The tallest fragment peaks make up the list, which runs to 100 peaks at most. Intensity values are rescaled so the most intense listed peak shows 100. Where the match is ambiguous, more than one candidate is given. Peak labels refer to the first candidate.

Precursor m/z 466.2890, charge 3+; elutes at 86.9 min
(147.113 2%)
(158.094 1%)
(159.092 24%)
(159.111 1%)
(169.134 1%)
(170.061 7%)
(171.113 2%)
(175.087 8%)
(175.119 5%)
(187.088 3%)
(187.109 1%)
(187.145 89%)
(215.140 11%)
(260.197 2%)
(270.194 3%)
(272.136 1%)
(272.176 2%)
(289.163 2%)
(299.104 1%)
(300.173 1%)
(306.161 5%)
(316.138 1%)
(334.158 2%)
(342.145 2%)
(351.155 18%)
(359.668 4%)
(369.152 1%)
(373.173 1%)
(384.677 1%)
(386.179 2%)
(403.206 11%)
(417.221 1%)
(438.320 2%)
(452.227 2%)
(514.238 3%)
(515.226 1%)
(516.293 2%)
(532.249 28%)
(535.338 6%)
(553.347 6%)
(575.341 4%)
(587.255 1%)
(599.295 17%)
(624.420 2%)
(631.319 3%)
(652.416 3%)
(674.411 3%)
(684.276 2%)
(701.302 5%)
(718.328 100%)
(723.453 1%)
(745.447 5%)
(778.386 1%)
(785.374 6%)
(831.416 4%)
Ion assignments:
| m/z | ion |
|---|---|
| 147.113 | y1 +K |
| 260.197 | y2 +I |
| 187.145 | y3 2+ +I |
| 575.341 | y5 +SD |
| 674.411 | y6 +V |
| 745.447 | y7 +A |
| 270.194 | b2 +RI |
| 553.347 | b5 +PVS |
| 652.416 | b6 +V |
| 723.453 | b7 +A |
| 175.119 | b3-H2O 2+ |
| 535.338 | b5-H2O |
| 624.420 | a6 |
| 373.173 | AVSD internal |
Best candidate: RIPVSVAVSDIIK (prob. 0.99)
PTMs: none | Formula: C63H113N17O18 | Precursor error: +0.2 ppm | Bonds covered: 8 of 12 | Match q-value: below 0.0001 | From protein: G protein gamma domain-containing protein (A0A8R1WEP0) | Protein positions: 26-38 | Organism: Bombyx mori | Observed mass: 1395.845 Da | Order not fixed by the main ion series: R1-I2, P3-S5, S9-D10

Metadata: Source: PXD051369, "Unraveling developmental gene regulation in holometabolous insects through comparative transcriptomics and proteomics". The sample was prepared from Bombyx mori. Recorded for this sample: material: whole animal; time: pupa, day 3 post-pupation; stage: pupa. enzyme=trypsin. Acquisition details: instrument Orbitrap Exploris 480, fragmentation HCD.